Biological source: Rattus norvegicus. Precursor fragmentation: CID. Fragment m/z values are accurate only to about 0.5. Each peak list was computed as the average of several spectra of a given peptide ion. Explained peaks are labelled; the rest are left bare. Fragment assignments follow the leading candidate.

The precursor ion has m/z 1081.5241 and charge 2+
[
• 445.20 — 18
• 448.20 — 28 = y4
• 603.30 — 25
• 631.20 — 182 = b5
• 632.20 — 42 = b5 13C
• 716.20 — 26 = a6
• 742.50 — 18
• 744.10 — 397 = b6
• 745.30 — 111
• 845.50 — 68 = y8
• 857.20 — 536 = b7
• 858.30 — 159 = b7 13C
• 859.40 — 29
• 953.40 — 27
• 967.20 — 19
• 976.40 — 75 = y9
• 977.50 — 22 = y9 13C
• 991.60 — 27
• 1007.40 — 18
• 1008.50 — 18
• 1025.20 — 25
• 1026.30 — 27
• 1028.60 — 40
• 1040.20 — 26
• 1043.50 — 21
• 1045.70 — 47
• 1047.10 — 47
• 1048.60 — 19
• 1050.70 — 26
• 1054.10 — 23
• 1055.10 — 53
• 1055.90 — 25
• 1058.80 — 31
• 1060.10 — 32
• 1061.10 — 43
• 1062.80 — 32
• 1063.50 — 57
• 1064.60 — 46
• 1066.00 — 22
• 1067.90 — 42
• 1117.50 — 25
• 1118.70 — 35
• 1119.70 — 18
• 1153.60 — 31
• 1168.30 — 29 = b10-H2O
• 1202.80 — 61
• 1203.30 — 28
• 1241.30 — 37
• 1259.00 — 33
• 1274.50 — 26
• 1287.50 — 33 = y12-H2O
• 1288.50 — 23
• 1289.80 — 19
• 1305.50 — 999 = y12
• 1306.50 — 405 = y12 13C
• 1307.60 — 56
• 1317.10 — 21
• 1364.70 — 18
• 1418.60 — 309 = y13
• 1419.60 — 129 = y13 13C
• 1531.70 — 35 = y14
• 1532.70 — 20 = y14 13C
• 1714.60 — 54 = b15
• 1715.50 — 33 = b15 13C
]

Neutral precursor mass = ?
It is 2161.034 Da, since (m/z − 1.00728) × 2 gives that value.

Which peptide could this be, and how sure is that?
- Q[Gln->pyro-Glu]EFGWIIPTMMGNLLSEGR 99%

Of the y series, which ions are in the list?
y4, y8, y9, y12, y13 and y14.

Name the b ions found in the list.
b5, b6, b7 and b15.